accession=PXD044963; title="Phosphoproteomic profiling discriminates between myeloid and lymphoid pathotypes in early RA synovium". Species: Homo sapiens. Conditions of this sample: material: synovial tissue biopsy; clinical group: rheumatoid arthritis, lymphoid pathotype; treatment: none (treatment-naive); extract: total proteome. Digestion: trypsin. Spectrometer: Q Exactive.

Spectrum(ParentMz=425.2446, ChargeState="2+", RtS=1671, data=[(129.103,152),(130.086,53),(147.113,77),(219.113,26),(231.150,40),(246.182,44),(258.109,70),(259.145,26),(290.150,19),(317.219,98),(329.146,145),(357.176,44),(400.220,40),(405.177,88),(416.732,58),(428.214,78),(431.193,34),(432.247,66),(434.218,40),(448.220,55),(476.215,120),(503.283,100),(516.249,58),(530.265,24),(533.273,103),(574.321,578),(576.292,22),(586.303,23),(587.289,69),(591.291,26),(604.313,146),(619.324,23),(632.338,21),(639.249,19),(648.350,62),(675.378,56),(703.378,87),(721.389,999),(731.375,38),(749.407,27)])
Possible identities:
1) KFAADAVK - firm, 99%
Chemical formula: C39H64N10O11
Precursor error: -1.1 ppm
Matched intensity: 81%
Bonds covered: 7 of 7
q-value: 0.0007
Protein: Transaldolase (TALDO1, P37837)
Species: Homo sapiens
Measured neutral mass: 848.475 Da
Annotation:
y1-H2O: 129.103
y1-NH3: 130.086
y1: 147.113
int. FA: 219.113
y2: 246.182
int. AAD: 258.109
b2-NH3: 259.145
int. FAA: 290.150
y3: 317.219
int. AADA: 329.146
int. ADAV: 357.176
int. FAAD: 405.177
prec-NH3²⁺: 416.732
y4: 432.247
y5: 503.283
b5-NH3: 516.249
b5: 533.273
y6: 574.321
b6-H2O: 586.303
b6-NH3: 587.289
b6: 604.313
b7: 703.378
y7: 721.389